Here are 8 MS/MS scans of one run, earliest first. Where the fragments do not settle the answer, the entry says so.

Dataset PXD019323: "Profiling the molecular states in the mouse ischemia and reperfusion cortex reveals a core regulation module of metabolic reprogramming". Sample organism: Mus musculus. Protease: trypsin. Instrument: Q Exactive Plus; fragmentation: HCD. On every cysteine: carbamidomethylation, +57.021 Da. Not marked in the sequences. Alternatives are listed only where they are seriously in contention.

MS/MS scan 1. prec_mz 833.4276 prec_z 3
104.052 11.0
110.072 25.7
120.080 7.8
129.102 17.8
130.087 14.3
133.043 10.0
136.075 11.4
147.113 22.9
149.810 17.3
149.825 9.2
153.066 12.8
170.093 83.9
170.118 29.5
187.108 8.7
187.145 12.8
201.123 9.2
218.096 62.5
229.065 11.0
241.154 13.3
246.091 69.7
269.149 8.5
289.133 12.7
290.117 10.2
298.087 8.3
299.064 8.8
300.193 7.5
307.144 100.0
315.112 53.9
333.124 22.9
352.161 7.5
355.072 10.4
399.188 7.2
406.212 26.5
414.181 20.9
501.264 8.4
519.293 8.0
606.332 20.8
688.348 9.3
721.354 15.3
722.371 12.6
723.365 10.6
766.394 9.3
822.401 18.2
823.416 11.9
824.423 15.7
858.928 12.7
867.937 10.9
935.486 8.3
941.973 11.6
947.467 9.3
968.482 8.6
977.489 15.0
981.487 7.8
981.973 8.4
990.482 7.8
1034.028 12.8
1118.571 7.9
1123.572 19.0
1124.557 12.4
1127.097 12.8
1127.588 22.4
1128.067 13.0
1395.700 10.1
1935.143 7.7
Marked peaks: 147.113 [y1]; 307.144 [y2]; 406.212 [y3]; 519.293 [y4]; 606.332 [y5]; 721.354 [y6]; 822.401 [y7]; 935.486 [y8]; 1123.572 [y10]; 766.394 [y13++]; 941.973 [y16++]; 977.489 [y17++]; 1034.028 [y18++]; 1127.097 [y20++]; 246.091 [b2]; 333.124 [b3]; 688.348 [b12++]; 990.482 [b18++]; 129.102 [y1-H2O]; 130.087 [y1-NH3]; 289.133 [y2-H2O]; 290.117 [y2-NH3]; 968.482 [y17-H2O++]; 1118.571 [y20-NH3++]; 229.065 [b2-NH3]; 315.112 [b3-H2O]; 414.181 [b4-H2O]; 981.487 [b18-H2O++]; 981.973 [b18-NH3++]; 218.096 [a2]; 187.108 [int. SV]; 201.123 [int. SL]; 300.193 [int. SVI]; 352.161 [int. HVD]; 104.052 [imm(M)]; 110.072 [imm(H)]; 133.043 [imm(C(cam))]
Candidate peptides:
#1 NMSVIAHVDHGK[hydroxyisobutyryl]STLTDSLVCK 85%
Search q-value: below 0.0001

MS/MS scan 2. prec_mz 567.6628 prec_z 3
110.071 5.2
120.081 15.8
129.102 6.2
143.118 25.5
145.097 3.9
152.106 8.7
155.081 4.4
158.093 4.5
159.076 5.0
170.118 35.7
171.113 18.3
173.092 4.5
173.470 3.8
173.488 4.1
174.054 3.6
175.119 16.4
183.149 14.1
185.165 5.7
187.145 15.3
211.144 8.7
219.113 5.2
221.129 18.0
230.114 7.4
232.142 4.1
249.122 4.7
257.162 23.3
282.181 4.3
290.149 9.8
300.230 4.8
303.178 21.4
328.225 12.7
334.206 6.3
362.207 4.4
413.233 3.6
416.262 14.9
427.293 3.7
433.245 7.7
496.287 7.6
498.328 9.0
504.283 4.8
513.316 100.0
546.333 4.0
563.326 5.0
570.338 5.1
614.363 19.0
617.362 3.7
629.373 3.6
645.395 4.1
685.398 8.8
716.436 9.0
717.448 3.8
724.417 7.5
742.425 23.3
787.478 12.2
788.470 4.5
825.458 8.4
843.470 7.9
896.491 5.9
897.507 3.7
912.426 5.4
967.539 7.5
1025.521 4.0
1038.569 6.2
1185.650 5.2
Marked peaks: 175.119 [y1]; 232.142 [y2]; 303.178 [y3]; 416.262 [y4]; 513.316 [y5]; 257.162 [y5++]; 614.363 [y6]; 685.398 [y7]; 742.425 [y8]; 843.470 [y9]; 171.113 [b2]; 498.328 [b4]; 645.395 [b5]; 716.436 [b6]; 787.478 [b7]; 158.093 [y1-NH3]; 496.287 [y5-NH3]; 724.417 [y8-H2O]; 825.458 [y9-H2O]; 413.233 [y9-H2O++]; 896.491 [y10-H2O]; 967.539 [y11-H2O]; 1038.569 [y12-H2O]; 1185.650 [y13-H2O]; 143.118 [a2]; 145.097 [int. AT-CO]; 155.081 [int. AT-H2O]; 159.076 [int. TG]; 173.092 [int. AT]; 183.149 [int. PI-CO]; 211.144 [int. PI]; 219.113 [int. FA]; 230.114 [int. ATG]; 282.181 [int. PIA]; 290.149 [int. FAA]; 300.230 [int. LK[hydroxyisobutyryl]-CO]; 328.225 [int. LK[hydroxyisobutyryl]]; 362.207 [int. K[hydroxyisobutyryl]F]; 427.293 [int. VLK[hydroxyisobutyryl]]; 433.245 [int. K[hydroxyisobutyryl]FA]; 504.283 [int. K[hydroxyisobutyryl]FAA]; 546.333 [int. LK[hydroxyisobutyryl]FA]; 120.081 [imm(F)]
Candidate peptides:
#1 AVLK[hydroxyisobutyryl]FAAATGATPIAGR 90%
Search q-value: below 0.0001

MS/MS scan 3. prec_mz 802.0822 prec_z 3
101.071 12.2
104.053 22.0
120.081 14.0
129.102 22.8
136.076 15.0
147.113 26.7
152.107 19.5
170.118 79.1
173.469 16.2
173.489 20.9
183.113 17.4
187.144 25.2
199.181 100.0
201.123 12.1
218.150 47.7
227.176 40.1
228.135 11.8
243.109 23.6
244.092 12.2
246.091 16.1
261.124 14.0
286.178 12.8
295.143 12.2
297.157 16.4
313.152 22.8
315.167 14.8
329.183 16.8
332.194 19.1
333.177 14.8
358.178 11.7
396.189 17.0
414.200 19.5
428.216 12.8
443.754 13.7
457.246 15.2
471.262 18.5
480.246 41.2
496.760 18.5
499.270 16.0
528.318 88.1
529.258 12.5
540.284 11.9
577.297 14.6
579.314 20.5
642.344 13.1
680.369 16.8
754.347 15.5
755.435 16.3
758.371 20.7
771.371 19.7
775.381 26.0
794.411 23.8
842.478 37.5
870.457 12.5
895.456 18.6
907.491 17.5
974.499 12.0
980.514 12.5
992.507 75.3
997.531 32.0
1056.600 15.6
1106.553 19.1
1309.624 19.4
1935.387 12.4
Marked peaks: 147.113 [y1]; 218.150 [y2]; 333.177 [y3]; 480.246 [y4]; 579.314 [y5]; 680.369 [y6]; 794.411 [y7]; 895.456 [y8]; 992.507 [y9]; 496.760 [y9++]; 1106.553 [y10]; 227.176 [b2]; 755.435 [b7]; 997.531 [b9]; 499.270 [b9++]; 129.102 [y1-H2O]; 201.123 [y2-NH3]; 315.167 [y3-H2O]; 974.499 [y9-H2O]; 980.514 [b9-NH3]; 540.284 [b10-NH3++]; 199.181 [a2]; 228.135 [int. QV]; 243.109 [int. NQ]; 244.092 [int. GDA]; 246.091 [int. MN]; 286.178 [int. AK[hydroxyisobutyryl]]; 295.143 [int. NPT-H2O]; 313.152 [int. NPT]; 329.183 [int. K[hydroxyisobutyryl]N]; 414.200 [int. PTNT]; 101.071 [imm(Q)]; 104.053 [imm(M)]; 120.081 [imm(F)]
Candidate peptides:
#1 LIGDAAK[hydroxyisobutyryl]NQVAMNPTNTVFDAK 90%
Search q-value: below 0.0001

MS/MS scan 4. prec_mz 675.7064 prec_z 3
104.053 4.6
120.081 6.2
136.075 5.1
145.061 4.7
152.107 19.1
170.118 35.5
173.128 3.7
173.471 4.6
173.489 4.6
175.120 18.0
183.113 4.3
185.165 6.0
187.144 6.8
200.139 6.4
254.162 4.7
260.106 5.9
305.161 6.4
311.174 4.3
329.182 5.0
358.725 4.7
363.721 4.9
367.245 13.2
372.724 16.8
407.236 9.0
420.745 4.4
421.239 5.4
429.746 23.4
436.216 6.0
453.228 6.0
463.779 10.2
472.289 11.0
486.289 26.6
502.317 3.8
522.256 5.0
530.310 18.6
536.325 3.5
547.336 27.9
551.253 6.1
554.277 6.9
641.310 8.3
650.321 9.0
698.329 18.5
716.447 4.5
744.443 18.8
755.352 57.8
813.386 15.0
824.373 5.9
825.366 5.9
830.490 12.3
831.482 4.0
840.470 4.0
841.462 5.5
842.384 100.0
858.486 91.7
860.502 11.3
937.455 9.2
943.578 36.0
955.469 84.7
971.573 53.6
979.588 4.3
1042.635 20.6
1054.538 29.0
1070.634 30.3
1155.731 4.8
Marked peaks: 175.120 [y1]; 453.228 [y3]; 554.277 [y4]; 641.310 [y5]; 698.329 [y6]; 755.352 [y7]; 842.384 [y8]; 955.469 [y9]; 1054.538 [y10]; 254.162 [b2]; 367.245 [b3]; 530.310 [b4]; 744.443 [b5]; 372.724 [b5++]; 858.486 [b6]; 429.746 [b6++]; 971.573 [b7]; 486.289 [b7++]; 1070.634 [b8]; 305.161 [y2-NH3]; 824.373 [y8-H2O]; 825.366 [y8-NH3]; 937.455 [y9-H2O]; 363.721 [b5-H2O++]; 840.470 [b6-H2O]; 841.462 [b6-NH3]; 420.745 [b6-H2O++]; 502.317 [a4]; 716.447 [a5]; 830.490 [a6]; 943.578 [a7]; 145.061 [int. SG]; 329.182 [int. K[hydroxyisobutyryl]N]; 104.053 [imm(M)]; 120.081 [imm(F)]; 136.075 [imm(Y)]
Candidate peptides:
#1 RPLYK[hydroxyisobutyryl]NIVLSGGSTMFR 90%
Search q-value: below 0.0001

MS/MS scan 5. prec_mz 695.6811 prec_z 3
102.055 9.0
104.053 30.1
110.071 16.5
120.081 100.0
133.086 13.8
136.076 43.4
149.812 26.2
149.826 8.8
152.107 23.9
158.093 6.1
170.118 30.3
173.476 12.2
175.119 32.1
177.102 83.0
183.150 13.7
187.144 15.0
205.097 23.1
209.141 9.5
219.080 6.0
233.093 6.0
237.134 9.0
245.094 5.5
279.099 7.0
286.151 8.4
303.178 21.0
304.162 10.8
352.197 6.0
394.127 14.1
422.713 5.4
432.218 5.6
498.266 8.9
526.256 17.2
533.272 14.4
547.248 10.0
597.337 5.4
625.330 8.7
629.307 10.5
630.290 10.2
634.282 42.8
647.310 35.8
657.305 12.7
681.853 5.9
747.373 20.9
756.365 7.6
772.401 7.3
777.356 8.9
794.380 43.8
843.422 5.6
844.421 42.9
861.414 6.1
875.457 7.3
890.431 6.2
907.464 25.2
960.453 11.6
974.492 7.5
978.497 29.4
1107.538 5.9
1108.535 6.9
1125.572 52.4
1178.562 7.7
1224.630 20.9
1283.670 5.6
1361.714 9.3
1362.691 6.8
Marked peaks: 175.119 [y1]; 303.178 [y2]; 432.218 [y3]; 533.272 [y4]; 647.310 [y5]; 794.380 [y6]; 907.464 [y7]; 978.497 [y8]; 1125.572 [y9]; 1224.630 [y10]; 1361.714 [y11]; 875.457 [y14++]; 205.097 [b2]; 960.453 [b8]; 1107.538 [b9]; 1178.562 [b10]; 158.093 [y1-NH3]; 286.151 [y2-NH3]; 629.307 [y5-H2O]; 630.290 [y5-NH3]; 777.356 [y6-NH3]; 890.431 [y7-NH3]; 1108.535 [y9-NH3]; 177.102 [a2]; 209.141 [int. HV-CO]; 219.080 [int. MS]; 237.134 [int. HV]; 352.197 [int. K[hydroxyisobutyryl]H]; 102.055 [imm(E)]; 104.053 [imm(M)]; 110.071 [imm(H)]; 120.081 [imm(F)]
Candidate peptides:
#1 GFMSSK[hydroxyisobutyryl]HVFALFNTEQR 90%
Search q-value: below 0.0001

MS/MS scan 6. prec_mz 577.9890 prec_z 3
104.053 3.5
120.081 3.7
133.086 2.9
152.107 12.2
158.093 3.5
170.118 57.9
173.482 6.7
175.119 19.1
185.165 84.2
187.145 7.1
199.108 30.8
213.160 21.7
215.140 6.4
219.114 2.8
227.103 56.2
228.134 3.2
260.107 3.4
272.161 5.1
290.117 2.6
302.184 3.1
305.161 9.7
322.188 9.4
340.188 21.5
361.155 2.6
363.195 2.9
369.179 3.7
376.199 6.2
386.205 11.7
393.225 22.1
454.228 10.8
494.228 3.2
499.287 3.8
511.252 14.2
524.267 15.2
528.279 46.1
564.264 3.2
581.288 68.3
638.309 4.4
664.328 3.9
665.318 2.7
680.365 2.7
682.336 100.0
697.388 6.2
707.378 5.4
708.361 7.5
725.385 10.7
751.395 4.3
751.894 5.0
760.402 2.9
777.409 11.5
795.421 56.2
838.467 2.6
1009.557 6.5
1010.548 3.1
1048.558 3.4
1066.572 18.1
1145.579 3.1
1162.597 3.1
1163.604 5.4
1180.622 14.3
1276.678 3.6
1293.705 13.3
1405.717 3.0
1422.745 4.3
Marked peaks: 175.119 [y1]; 322.188 [y2]; 393.225 [y3]; 524.267 [y4]; 581.288 [y5]; 682.336 [y6]; 795.421 [y7]; 1009.557 [y8]; 1066.572 [y9]; 1180.622 [y10]; 1293.705 [y11]; 1422.745 [y12]; 760.402 [y13++]; 213.160 [b2]; 158.093 [y1-NH3]; 305.161 [y2-NH3]; 376.199 [y3-NH3]; 564.264 [y5-NH3]; 664.328 [y6-H2O]; 777.409 [y7-H2O]; 1048.558 [y9-H2O]; 1162.597 [y10-H2O]; 1276.678 [y11-NH3]; 1405.717 [y12-NH3]; 751.395 [y13-H2O++]; 751.894 [y13-NH3++]; 185.165 [a2]; 187.145 [int. LT-CO]; 199.108 [int. PE-CO]; 215.140 [int. LT]; 219.114 [int. AF]; 227.103 [int. PE]; 228.134 [int. LN]; 260.107 [int. GMA]; 272.161 [int. GK[hydroxyisobutyryl]]; 290.117 [int. TGM]; 340.188 [int. IPE]; 361.155 [int. TGMA]; 386.205 [int. NGK[hydroxyisobutyryl]]; 454.228 [int. PELN]; 499.287 [int. LNGK[hydroxyisobutyryl]]; 511.252 [int. PELNG]; 725.385 [int. PELNGK[hydroxyisobutyryl]]; 104.053 [imm(M)]; 120.081 [imm(F)]
Candidate peptides:
#1 VIPELNGK[hydroxyisobutyryl]LTGMAFR 90%
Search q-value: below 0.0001

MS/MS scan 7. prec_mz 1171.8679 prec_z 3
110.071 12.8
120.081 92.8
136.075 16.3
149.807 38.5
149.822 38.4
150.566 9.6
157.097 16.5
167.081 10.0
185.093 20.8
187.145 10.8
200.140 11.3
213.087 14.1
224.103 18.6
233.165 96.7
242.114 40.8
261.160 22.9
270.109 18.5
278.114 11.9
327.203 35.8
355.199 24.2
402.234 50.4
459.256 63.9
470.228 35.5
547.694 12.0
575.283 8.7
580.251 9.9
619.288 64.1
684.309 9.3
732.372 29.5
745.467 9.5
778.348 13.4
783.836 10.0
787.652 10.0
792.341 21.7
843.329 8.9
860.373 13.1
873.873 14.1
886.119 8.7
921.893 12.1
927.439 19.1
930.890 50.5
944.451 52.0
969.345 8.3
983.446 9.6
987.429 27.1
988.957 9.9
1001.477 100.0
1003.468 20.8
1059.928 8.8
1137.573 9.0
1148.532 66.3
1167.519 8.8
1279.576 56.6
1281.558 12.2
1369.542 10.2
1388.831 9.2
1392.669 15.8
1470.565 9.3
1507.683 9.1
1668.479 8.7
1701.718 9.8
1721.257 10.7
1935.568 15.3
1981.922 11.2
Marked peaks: 402.234 [y4]; 459.256 [y5]; 619.288 [y6]; 732.372 [y7]; 944.451 [y9]; 1001.477 [y10]; 1148.532 [y11]; 1279.576 [y12]; 1392.669 [y13]; 261.160 [b2]; 233.165 [a2]; 157.097 [int. PS-CO]; 167.081 [int. PS-H2O]; 185.093 [int. PS]; 213.087 [int. PD]; 224.103 [int. PSG-H2O]; 242.114 [int. PSG]; 270.109 [int. GPD]; 278.114 [int. YN]; 355.199 [int. PSGL]; 470.228 [int. PSGLD]; 110.071 [imm(H)]; 120.081 [imm(F)]; 136.075 [imm(Y)]
Candidate peptides:
#1 LFPSGLDQK[hydroxyisobutyryl]DMHGDSEYNIMFGPDICGPGTK as its M+1 isotope 30%
#2 LFPSGLDQK[hydroxyisobutyryl]DMHGDSEYN[Deamidated]IMFGPDICGPGTK 10%

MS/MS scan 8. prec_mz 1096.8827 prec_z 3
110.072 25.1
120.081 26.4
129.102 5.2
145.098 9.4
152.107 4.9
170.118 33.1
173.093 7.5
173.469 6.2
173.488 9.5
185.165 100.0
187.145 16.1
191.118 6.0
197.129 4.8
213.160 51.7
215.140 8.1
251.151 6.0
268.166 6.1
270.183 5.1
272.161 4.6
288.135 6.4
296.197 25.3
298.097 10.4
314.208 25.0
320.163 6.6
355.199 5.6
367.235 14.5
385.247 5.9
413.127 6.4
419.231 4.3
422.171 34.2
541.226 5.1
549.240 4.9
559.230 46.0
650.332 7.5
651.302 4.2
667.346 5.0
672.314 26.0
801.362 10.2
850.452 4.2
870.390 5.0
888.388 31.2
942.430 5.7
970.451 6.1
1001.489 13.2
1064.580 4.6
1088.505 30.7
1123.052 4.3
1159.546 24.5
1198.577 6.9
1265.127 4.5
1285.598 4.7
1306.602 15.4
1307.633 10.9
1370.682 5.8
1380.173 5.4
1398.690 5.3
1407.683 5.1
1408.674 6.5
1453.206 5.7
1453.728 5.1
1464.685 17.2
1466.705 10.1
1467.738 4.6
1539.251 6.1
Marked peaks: 422.171 [y3]; 559.230 [y4]; 672.314 [y5]; 801.362 [y6]; 888.388 [y7]; 1088.505 [y9]; 1159.546 [y10]; 1306.602 [y11]; 1464.685 [y13]; 213.160 [b2]; 314.208 [b3]; 385.247 [b4]; 129.102 [y1-H2O]; 541.226 [y4-H2O]; 296.197 [b3-H2O]; 367.235 [b4-H2O]; 185.165 [a2]; 145.098 [int. TA-CO]; 173.093 [int. TA]; 187.145 [int. IT-CO]; 197.129 [int. IT-H2O]; 215.140 [int. IT]; 251.151 [int. HL]; 272.161 [int. K[hydroxyisobutyryl]G]; 298.097 [int. HC]; 320.163 [int. TAF]; 413.127 [int. HCD]; 419.231 [int. FASL]; 110.072 [imm(H)]; 120.081 [imm(F)]
Candidate peptides:
#1 VITAFNDGLNHLDSLK[hydroxyisobutyryl]GTFASLSELHCDK 85%
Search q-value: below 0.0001